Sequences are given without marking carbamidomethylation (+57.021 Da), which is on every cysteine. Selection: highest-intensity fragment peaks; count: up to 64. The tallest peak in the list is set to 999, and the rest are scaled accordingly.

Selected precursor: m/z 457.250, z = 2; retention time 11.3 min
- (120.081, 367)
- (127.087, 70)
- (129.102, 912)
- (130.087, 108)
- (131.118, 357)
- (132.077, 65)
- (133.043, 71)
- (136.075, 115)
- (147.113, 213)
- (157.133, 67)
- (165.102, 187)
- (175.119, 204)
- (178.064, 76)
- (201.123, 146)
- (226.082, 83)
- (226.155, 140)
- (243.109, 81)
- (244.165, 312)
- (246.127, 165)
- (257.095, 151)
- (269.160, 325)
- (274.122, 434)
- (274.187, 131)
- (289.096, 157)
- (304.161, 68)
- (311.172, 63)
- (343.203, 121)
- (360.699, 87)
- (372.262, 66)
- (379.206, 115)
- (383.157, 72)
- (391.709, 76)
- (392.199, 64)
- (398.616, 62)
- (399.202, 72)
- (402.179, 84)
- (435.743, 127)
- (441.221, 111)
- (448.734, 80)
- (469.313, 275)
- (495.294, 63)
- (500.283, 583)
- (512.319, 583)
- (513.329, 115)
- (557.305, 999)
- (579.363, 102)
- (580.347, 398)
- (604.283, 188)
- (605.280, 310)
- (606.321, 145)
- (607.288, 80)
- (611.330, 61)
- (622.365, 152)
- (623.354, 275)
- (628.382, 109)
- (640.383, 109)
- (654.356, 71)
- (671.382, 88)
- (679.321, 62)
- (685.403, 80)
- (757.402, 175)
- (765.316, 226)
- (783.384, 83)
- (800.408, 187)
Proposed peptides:
* LCQPK(carb)PK - more likely than not, 80%
* anything else - less likely, 20%
Fragment assignments: 129.102: y1-18; 130.087: y1-17; 133.043: immonium C(cam); 147.113: y1; 226.155: y2-18; 244.165: y2; 246.127: a2; 274.122: b2; 392.199: y6-17^2+; 402.179: b3; 448.734: parent-17^2+; 495.294: y4-17; 512.319: y4; 623.354: y5-17; 640.383: y5; 783.384: y6-17; 800.408: y6

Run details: Taxonomy: Mus musculus. Protease: trypsin. The measurements used Orbitrap Fusion Lumos as the mass spectrometer and HCD for fragmentation.